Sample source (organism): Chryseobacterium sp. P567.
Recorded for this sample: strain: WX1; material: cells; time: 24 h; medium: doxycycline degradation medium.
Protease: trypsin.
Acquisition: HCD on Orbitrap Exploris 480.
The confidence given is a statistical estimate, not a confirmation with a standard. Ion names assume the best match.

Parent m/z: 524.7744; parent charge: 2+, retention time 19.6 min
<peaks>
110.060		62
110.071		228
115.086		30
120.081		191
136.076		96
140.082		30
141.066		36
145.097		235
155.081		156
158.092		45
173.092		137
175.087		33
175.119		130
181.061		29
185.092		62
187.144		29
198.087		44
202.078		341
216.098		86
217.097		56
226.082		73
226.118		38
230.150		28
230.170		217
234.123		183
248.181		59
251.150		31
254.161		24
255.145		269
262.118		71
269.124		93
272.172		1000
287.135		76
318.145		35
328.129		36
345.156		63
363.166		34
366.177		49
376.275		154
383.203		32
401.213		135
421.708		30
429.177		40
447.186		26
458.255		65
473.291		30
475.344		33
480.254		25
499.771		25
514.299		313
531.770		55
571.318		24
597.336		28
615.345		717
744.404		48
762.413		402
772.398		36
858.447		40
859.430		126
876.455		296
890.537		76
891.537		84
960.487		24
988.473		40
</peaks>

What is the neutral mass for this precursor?
Mass (neutral) 1047.534 Da, computed as (m/z − 1.00728) × 2.

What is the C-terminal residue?
Arginine, symbol R.

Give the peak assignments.
272.172 y2
615.345 y5
762.413 y6
514.299 y4
876.455 y7
255.145 y2-NH3
145.097 a2
120.081 imm(F)
234.123 int(NF-CO)
155.081 b2-H2O
173.092 b2
401.213 y3
175.119 y1
859.430 y7-NH3
269.124 b3-H2O
216.098 int(TN)
287.135 b3
262.118 int(NF)
345.156 int(TNF-H2O)
744.404 y6-H2O
158.092 y1-NH3
198.087 int(TN-H2O)
858.447 y7-H2O
363.166 int(TNF)
383.203 y3-H2O
597.336 y5-H2O
480.254 y8-H2O++
254.161 y2-H2O

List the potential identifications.
ATNFTIEPR, very high

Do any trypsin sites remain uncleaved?
Count: 0.